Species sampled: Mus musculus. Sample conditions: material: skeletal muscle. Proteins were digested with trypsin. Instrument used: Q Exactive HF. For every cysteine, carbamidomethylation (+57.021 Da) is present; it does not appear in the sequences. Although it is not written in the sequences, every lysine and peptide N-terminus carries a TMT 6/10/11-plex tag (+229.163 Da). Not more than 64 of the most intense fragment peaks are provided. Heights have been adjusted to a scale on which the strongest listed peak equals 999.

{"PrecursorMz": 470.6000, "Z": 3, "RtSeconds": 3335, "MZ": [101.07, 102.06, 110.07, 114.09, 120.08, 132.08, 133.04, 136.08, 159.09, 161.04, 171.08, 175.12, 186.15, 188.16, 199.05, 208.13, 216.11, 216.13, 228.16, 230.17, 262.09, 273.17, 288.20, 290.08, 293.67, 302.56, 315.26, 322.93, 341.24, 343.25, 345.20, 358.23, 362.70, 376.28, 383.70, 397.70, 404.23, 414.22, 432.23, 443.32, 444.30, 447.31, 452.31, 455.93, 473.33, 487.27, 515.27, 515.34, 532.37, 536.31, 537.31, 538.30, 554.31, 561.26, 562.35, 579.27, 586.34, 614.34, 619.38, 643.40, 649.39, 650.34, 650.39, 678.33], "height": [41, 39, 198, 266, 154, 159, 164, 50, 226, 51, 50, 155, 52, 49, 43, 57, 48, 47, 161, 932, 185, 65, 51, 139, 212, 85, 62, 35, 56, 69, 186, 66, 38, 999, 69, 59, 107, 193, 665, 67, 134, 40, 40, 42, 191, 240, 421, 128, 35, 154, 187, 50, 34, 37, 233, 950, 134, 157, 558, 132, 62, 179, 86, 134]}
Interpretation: DSM[+15.9949]VLGWK [very strong]
Chemical formula: C58[13C]8H106N12[15N]2O17S
Theoretical neutral mass: 1408.7790 Da
Bond coverage: 7 of 7
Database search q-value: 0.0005
From protein: Myomesin-1 (Myom1, Q62234)
Residues the ladder does not order: none
Fragment ions:
immonium W	159.09
cleaved tag	230.17
y_2-NH3++	273.17
b_1+	345.20
y_1+	376.28
a_2+	404.23
b_2-H2O+	414.22
b_2+	432.23
b_3-CH4SO+	515.27
b_3-H2O+	561.26
y_2+	562.35
b_3+	579.27
b_4-CH4SO+	614.34
y_3+	619.38
a_4+	650.34
b_4+	678.33